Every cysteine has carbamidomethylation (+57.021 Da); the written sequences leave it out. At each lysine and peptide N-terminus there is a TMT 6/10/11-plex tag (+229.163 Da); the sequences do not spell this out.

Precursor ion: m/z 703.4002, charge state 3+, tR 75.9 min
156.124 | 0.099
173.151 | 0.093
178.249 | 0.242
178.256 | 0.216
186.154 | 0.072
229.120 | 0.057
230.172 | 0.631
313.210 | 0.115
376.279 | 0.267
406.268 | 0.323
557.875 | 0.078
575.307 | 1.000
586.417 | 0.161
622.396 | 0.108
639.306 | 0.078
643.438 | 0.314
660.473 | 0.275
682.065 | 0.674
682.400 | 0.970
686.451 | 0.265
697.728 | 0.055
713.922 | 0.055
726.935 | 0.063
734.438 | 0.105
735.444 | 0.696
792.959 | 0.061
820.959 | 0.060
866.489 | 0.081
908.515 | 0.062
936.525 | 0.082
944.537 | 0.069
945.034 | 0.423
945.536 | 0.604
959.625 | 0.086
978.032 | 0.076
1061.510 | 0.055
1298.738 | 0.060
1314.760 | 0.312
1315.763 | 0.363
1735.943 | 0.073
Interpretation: M[+15.9949]FDPEENKGPIK (99%)
Modified residues: oxidation on M1
Chemical formula: C86[13C]12H157N18[15N]3O27S
Theoretical neutral mass: 2107.1592 Da
Intensity explained: 55%
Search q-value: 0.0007
Species: Desulfitobacterium hafniense
Neutral mass: 2107.179 Da
Stretches of unproven order: P4-E5, N7-K8, P10-I11
Annotation: 376.279 y(1), 586.417 y(3), 643.438 y(4), 557.875 y(6)++, 622.396 y(7)++, 735.444 y(9)++, 792.959 y(10)++, 866.489 y(11)++, 639.306 b(3), 726.935 y(9)-NH3++, 575.307 b(3)-CH4SO, 682.065 precursor-CH4SO+++, 697.728 precursor-NH3+++, 230.172 tag ion, 682.400 precursor-CH4SO+++ isotope

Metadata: Derived from Desulfitobacterium hafniense DCB-2. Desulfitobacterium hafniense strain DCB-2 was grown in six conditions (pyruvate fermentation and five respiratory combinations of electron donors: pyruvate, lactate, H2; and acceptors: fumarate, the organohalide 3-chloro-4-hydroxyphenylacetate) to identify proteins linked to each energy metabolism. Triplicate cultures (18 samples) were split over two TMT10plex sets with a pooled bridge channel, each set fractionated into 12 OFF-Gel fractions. Conditions of this sample: strain: DCB-2; material: cells; extract: OFF-Gel peptide fraction; fraction: 03. Proteins were cut into peptides with trypsin. Instrument: Orbitrap Fusion Lumos; fragmentation: HCD.